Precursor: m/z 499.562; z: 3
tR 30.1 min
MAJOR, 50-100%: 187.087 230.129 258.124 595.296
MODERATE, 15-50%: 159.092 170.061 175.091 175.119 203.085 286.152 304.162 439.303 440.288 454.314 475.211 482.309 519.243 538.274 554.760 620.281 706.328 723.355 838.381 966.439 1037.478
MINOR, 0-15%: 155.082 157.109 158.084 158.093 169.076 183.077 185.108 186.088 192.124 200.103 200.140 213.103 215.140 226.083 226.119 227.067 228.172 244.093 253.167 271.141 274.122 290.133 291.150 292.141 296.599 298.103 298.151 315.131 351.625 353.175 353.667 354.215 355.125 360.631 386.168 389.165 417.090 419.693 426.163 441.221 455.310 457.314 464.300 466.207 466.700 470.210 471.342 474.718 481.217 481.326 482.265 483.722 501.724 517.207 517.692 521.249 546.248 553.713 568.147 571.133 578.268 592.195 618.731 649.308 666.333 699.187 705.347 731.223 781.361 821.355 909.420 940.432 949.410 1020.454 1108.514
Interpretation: AWMAAQDQPH[+57.0215]ER
Confidence in the match: 0.65
Neutral mass: 1495.664 Da
What each peak is:
| m/z | ion |
|---|---|
| 157.109 | y1-H2O |
| 158.093 | y1-NH3 |
| 159.092 | immonium W |
| 175.091 | int(MA-CO) |
| 175.119 | y1 |
| 200.103 | int(AQ) |
| 203.085 | int(MA) |
| 226.119 | int(QP) |
| 230.129 | a2 |
| 244.093 | int(QD) |
| 258.124 | b2 |
| 271.141 | int(AAQ) |
| 274.122 | int(MAA) |
| 286.152 | y2-H2O |
| 292.141 | int(PH[+57.0215]) |
| 298.151 | y4++ |
| 304.162 | y2 |
| 315.131 | int(AQD) |
| 353.175 | y5-H2O++ |
| 353.667 | y5-NH3++ |
| 386.168 | int(AAQD) |
| 389.165 | b3 |
| 419.693 | y6++ |
| 474.718 | y7-H2O++ |
| 475.211 | y7-NH3++ |
| 481.217 | y3-NH3 |
| 483.722 | y7++ |
| 519.243 | y8++ |
| 546.248 | y9-NH3++ |
| 554.760 | y9++ |
| 578.268 | y4-NH3 |
| 595.296 | y4 |
| 620.281 | y10++ |
| 705.347 | y5-H2O |
| 706.328 | y5-NH3 |
| 723.355 | y5 |
| 821.355 | y6-NH3 |
| 838.381 | y6 |
| 949.410 | y7-NH3 |
| 966.439 | y7 |
| 1020.454 | y8-NH3 |
| 1037.478 | y8 |
| 1108.514 | y9 |

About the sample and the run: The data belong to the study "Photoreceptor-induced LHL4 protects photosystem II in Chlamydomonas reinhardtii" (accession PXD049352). Sample source (organism): Chlamydomonas reinhardtii. The peptides result from digestion with trypsin. Run on Orbitrap Exploris 480.